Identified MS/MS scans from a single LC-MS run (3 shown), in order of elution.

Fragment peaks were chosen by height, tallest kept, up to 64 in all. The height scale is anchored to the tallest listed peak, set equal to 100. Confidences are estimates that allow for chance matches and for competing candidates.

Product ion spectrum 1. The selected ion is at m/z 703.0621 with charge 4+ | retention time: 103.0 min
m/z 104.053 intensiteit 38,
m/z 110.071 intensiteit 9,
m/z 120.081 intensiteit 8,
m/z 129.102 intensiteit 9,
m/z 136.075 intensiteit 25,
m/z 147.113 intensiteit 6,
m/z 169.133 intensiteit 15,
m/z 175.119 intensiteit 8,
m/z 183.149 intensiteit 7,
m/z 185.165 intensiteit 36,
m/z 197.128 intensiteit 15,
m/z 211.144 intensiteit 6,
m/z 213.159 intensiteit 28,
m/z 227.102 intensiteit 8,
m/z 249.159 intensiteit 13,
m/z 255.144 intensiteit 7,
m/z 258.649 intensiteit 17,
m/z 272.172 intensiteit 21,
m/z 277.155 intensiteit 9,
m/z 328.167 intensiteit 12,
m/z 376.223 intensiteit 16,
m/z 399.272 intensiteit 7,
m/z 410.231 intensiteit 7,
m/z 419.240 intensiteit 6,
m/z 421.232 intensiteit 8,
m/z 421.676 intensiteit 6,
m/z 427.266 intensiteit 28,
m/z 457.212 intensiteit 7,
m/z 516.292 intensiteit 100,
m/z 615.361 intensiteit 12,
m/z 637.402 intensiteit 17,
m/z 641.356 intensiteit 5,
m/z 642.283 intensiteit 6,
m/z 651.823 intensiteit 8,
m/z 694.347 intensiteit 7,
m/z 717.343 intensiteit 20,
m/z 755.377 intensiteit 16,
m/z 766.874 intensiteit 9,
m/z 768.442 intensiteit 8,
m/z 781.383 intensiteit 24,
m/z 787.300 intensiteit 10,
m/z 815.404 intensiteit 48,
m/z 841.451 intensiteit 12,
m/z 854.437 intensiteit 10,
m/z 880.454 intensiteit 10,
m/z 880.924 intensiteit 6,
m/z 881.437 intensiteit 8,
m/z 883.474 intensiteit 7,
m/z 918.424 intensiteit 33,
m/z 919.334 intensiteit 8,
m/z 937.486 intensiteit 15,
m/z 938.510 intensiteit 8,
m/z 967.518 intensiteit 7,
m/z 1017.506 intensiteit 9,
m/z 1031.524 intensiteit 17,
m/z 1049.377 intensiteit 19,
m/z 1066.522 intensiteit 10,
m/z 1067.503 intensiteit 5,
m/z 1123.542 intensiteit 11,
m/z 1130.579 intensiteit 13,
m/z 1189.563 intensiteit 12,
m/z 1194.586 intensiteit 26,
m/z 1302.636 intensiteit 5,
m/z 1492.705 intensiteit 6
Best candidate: SSVHSEC(cam)MMMPVMLGDHVSSSTFPR
How sure: 99%
Ion assignments:
m/z 104.053 intensiteit 38 = immonium M,
m/z 110.071 intensiteit 9 = immonium H,
m/z 120.081 intensiteit 8 = immonium F,
m/z 129.102 intensiteit 9 = unknown,
m/z 136.075 intensiteit 25 = unknown,
m/z 147.113 intensiteit 6 = unknown,
m/z 169.133 intensiteit 15 = unknown,
m/z 175.119 intensiteit 8 = y1,
m/z 183.149 intensiteit 7 = unknown,
m/z 185.165 intensiteit 36 = unknown,
m/z 197.128 intensiteit 15 = unknown,
m/z 211.144 intensiteit 6 = unknown,
m/z 213.159 intensiteit 28 = unknown,
m/z 227.102 intensiteit 8 = unknown,
m/z 249.159 intensiteit 13 = unknown,
m/z 255.144 intensiteit 7 = y2-17,
m/z 258.649 intensiteit 17 = unknown,
m/z 272.172 intensiteit 21 = y2,
m/z 277.155 intensiteit 9 = unknown,
m/z 328.167 intensiteit 12 = internal-MPV,
m/z 376.223 intensiteit 16 = unknown,
m/z 399.272 intensiteit 7 = unknown,
m/z 410.231 intensiteit 7 = unknown,
m/z 419.240 intensiteit 6 = y3,
m/z 421.232 intensiteit 8 = unknown,
m/z 421.676 intensiteit 6 = unknown,
m/z 427.266 intensiteit 28 = unknown,
m/z 457.212 intensiteit 7 = unknown,
m/z 516.292 intensiteit 100 = unknown,
m/z 615.361 intensiteit 12 = unknown,
m/z 637.402 intensiteit 17 = unknown,
m/z 641.356 intensiteit 5 = unknown,
m/z 642.283 intensiteit 6 = unknown,
m/z 651.823 intensiteit 8 = y12^2,
m/z 694.347 intensiteit 7 = y6,
m/z 717.343 intensiteit 20 = y13^2,
m/z 755.377 intensiteit 16 = unknown,
m/z 766.874 intensiteit 9 = y14^2,
m/z 768.442 intensiteit 8 = unknown,
m/z 781.383 intensiteit 24 = y7,
m/z 787.300 intensiteit 10 = b7,
m/z 815.404 intensiteit 48 = y15^2,
m/z 841.451 intensiteit 12 = unknown,
m/z 854.437 intensiteit 10 = unknown,
m/z 880.454 intensiteit 10 = y8,
m/z 880.924 intensiteit 6 = y16^2,
m/z 881.437 intensiteit 8 = y16^2 M+1,
m/z 883.474 intensiteit 7 = unknown,
m/z 918.424 intensiteit 33 = unknown,
m/z 919.334 intensiteit 8 = unknown,
m/z 937.486 intensiteit 15 = unknown,
m/z 938.510 intensiteit 8 = unknown,
m/z 967.518 intensiteit 7 = unknown,
m/z 1017.506 intensiteit 9 = y9,
m/z 1031.524 intensiteit 17 = unknown,
m/z 1049.377 intensiteit 19 = b9,
m/z 1066.522 intensiteit 10 = unknown,
m/z 1067.503 intensiteit 5 = unknown,
m/z 1123.542 intensiteit 11 = unknown,
m/z 1130.579 intensiteit 13 = unknown,
m/z 1189.563 intensiteit 12 = y11,
m/z 1194.586 intensiteit 26 = unknown,
m/z 1302.636 intensiteit 5 = y12,
m/z 1492.705 intensiteit 6 = unknown

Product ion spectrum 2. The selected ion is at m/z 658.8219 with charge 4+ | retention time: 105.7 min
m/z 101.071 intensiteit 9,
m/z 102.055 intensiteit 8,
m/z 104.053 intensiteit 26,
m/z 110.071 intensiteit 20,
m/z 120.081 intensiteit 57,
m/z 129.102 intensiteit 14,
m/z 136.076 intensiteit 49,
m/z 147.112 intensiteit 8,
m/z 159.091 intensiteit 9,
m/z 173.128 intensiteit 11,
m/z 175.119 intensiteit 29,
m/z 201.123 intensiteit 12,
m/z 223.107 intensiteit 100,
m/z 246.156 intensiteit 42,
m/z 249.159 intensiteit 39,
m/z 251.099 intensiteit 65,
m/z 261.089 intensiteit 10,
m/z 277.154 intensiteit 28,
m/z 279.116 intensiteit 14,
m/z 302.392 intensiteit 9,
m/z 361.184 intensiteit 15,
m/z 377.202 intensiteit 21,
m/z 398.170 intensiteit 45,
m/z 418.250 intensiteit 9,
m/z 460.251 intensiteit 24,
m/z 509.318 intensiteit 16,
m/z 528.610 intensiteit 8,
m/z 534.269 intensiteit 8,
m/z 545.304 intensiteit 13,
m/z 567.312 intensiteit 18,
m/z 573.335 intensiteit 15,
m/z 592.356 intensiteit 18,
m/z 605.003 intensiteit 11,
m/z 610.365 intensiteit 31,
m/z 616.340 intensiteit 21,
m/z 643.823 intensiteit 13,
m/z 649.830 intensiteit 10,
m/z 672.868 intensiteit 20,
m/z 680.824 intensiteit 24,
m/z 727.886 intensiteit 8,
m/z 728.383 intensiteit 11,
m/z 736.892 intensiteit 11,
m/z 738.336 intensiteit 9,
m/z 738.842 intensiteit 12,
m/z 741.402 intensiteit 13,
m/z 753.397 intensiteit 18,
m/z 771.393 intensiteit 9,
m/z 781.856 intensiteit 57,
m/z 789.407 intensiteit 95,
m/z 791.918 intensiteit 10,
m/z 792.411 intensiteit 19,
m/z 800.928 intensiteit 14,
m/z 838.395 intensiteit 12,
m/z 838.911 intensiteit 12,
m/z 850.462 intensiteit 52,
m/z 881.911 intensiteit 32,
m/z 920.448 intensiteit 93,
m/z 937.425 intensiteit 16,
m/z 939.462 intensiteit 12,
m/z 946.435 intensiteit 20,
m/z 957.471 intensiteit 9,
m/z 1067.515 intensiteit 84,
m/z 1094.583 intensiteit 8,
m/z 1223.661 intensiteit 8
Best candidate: RAPLATMESLSDTESLYSFDSRR
How sure: 90%
Ion assignments:
m/z 101.071 intensiteit 9 = unknown,
m/z 102.055 intensiteit 8 = immonium E,
m/z 104.053 intensiteit 26 = immonium M,
m/z 110.071 intensiteit 20 = unknown,
m/z 120.081 intensiteit 57 = immonium F,
m/z 129.102 intensiteit 14 = unknown,
m/z 136.076 intensiteit 49 = immonium Y,
m/z 147.112 intensiteit 8 = unknown,
m/z 159.091 intensiteit 9 = unknown,
m/z 173.128 intensiteit 11 = unknown,
m/z 175.119 intensiteit 29 = y1,
m/z 201.123 intensiteit 12 = unknown,
m/z 223.107 intensiteit 100 = unknown,
m/z 246.156 intensiteit 42 = b5-18^2,
m/z 249.159 intensiteit 39 = unknown,
m/z 251.099 intensiteit 65 = unknown,
m/z 261.089 intensiteit 10 = unknown,
m/z 277.154 intensiteit 28 = unknown,
m/z 279.116 intensiteit 14 = unknown,
m/z 302.392 intensiteit 9 = unknown,
m/z 361.184 intensiteit 15 = unknown,
m/z 377.202 intensiteit 21 = unknown,
m/z 398.170 intensiteit 45 = internal-YSF,
m/z 418.250 intensiteit 9 = y3,
m/z 460.251 intensiteit 24 = unknown,
m/z 509.318 intensiteit 16 = b5,
m/z 528.610 intensiteit 8 = unknown,
m/z 534.269 intensiteit 8 = unknown,
m/z 545.304 intensiteit 13 = unknown,
m/z 567.312 intensiteit 18 = unknown,
m/z 573.335 intensiteit 15 = unknown,
m/z 592.356 intensiteit 18 = b6-18,
m/z 605.003 intensiteit 11 = unknown,
m/z 610.365 intensiteit 31 = b6,
m/z 616.340 intensiteit 21 = unknown,
m/z 643.823 intensiteit 13 = unknown,
m/z 649.830 intensiteit 10 = unknown,
m/z 672.868 intensiteit 20 = unknown,
m/z 680.824 intensiteit 24 = y11^2,
m/z 727.886 intensiteit 8 = unknown,
m/z 728.383 intensiteit 11 = unknown,
m/z 736.892 intensiteit 11 = unknown,
m/z 738.336 intensiteit 9 = y12^2,
m/z 738.842 intensiteit 12 = y12^2 M+1,
m/z 741.402 intensiteit 13 = b7,
m/z 753.397 intensiteit 18 = unknown,
m/z 771.393 intensiteit 9 = unknown,
m/z 781.856 intensiteit 57 = y13^2,
m/z 789.407 intensiteit 95 = unknown,
m/z 791.918 intensiteit 10 = unknown,
m/z 792.411 intensiteit 19 = unknown,
m/z 800.928 intensiteit 14 = unknown,
m/z 838.395 intensiteit 12 = y14^2,
m/z 838.911 intensiteit 12 = y14^2 M+1,
m/z 850.462 intensiteit 52 = unknown,
m/z 881.911 intensiteit 32 = y15^2,
m/z 920.448 intensiteit 93 = unknown,
m/z 937.425 intensiteit 16 = y16-18^2,
m/z 939.462 intensiteit 12 = b9-18,
m/z 946.435 intensiteit 20 = y16^2,
m/z 957.471 intensiteit 9 = b9,
m/z 1067.515 intensiteit 84 = unknown,
m/z 1094.583 intensiteit 8 = unknown,
m/z 1223.661 intensiteit 8 = unknown
Probable second peptide in the scan: YLVQQHLDLLHALQER/3 at m/z 659.36, with b2 at 277.154, y4 at 545.304, y5 at 616.340, y6 at 753.397, y9 at 1094.583, b10 at 1223.661

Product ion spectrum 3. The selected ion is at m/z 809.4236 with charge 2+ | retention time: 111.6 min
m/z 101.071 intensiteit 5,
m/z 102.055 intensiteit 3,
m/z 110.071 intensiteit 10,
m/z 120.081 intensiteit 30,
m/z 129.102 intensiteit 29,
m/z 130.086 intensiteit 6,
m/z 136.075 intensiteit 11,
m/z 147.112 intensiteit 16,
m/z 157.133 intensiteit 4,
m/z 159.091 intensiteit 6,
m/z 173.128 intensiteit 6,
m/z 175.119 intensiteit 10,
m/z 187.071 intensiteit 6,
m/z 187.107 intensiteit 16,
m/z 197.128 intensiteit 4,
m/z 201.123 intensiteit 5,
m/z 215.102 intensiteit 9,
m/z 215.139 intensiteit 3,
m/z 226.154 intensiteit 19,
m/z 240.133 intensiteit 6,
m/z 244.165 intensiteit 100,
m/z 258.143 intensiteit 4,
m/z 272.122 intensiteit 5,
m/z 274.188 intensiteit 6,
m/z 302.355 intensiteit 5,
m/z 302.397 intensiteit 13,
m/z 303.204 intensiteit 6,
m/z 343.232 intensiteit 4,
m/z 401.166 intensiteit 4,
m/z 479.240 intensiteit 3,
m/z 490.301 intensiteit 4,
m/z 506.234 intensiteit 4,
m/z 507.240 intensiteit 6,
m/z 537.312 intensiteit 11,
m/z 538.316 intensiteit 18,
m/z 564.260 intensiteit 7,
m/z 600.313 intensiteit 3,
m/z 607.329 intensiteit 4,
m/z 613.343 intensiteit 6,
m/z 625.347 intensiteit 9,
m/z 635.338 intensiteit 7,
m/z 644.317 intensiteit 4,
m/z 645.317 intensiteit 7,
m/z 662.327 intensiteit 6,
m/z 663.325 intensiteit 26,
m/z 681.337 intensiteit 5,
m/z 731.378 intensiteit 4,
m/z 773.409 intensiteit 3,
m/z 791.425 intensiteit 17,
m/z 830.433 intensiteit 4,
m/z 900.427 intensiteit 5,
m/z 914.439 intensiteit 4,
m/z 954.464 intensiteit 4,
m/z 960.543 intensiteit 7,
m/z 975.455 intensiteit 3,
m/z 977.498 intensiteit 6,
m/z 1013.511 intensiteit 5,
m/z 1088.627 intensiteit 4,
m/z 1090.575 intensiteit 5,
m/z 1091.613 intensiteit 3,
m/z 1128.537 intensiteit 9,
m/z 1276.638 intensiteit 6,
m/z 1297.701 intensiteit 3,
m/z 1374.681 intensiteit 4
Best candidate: DVGEEKELLDFVPK
How sure: 99%
Ion assignments:
m/z 101.071 intensiteit 5 = unknown,
m/z 102.055 intensiteit 3 = immonium E,
m/z 110.071 intensiteit 10 = unknown,
m/z 120.081 intensiteit 30 = immonium F,
m/z 129.102 intensiteit 29 = y1-18,
m/z 130.086 intensiteit 6 = y1-17,
m/z 136.075 intensiteit 11 = unknown,
m/z 147.112 intensiteit 16 = y1,
m/z 157.133 intensiteit 4 = unknown,
m/z 159.091 intensiteit 6 = unknown,
m/z 173.128 intensiteit 6 = unknown,
m/z 175.119 intensiteit 10 = unknown,
m/z 187.071 intensiteit 6 = unknown,
m/z 187.107 intensiteit 16 = a2,
m/z 197.128 intensiteit 4 = unknown,
m/z 201.123 intensiteit 5 = unknown,
m/z 215.102 intensiteit 9 = b2,
m/z 215.139 intensiteit 3 = unknown,
m/z 226.154 intensiteit 19 = y2-18,
m/z 240.133 intensiteit 6 = unknown,
m/z 244.165 intensiteit 100 = y2,
m/z 258.143 intensiteit 4 = unknown,
m/z 272.122 intensiteit 5 = b3,
m/z 274.188 intensiteit 6 = unknown,
m/z 302.355 intensiteit 5 = unknown,
m/z 302.397 intensiteit 13 = unknown,
m/z 303.204 intensiteit 6 = unknown,
m/z 343.232 intensiteit 4 = y3,
m/z 401.166 intensiteit 4 = b4,
m/z 479.240 intensiteit 3 = unknown,
m/z 490.301 intensiteit 4 = y4,
m/z 506.234 intensiteit 4 = unknown,
m/z 507.240 intensiteit 6 = unknown,
m/z 537.312 intensiteit 11 = unknown,
m/z 538.316 intensiteit 18 = unknown,
m/z 564.260 intensiteit 7 = unknown,
m/z 600.313 intensiteit 3 = unknown,
m/z 607.329 intensiteit 4 = unknown,
m/z 613.343 intensiteit 6 = unknown,
m/z 625.347 intensiteit 9 = unknown,
m/z 635.338 intensiteit 7 = unknown,
m/z 644.317 intensiteit 4 = unknown,
m/z 645.317 intensiteit 7 = unknown,
m/z 662.327 intensiteit 6 = unknown,
m/z 663.325 intensiteit 26 = unknown,
m/z 681.337 intensiteit 5 = unknown,
m/z 731.378 intensiteit 4 = unknown,
m/z 773.409 intensiteit 3 = unknown,
m/z 791.425 intensiteit 17 = unknown,
m/z 830.433 intensiteit 4 = unknown,
m/z 900.427 intensiteit 5 = b8,
m/z 914.439 intensiteit 4 = unknown,
m/z 954.464 intensiteit 4 = unknown,
m/z 960.543 intensiteit 7 = y8,
m/z 975.455 intensiteit 3 = unknown,
m/z 977.498 intensiteit 6 = unknown,
m/z 1013.511 intensiteit 5 = b9,
m/z 1088.627 intensiteit 4 = y9,
m/z 1090.575 intensiteit 5 = unknown,
m/z 1091.613 intensiteit 3 = unknown,
m/z 1128.537 intensiteit 9 = b10,
m/z 1276.638 intensiteit 6 = unknown,
m/z 1297.701 intensiteit 3 = unknown,
m/z 1374.681 intensiteit 4 = b12

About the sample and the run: The study covers Mus musculus and Rattus norvegicus. The sample: material: brain membrane fraction; treatment: none (input membranes); method: Q Exactive HF-X, HCD top25. Digestion was done with trypsin. These are HCD spectra.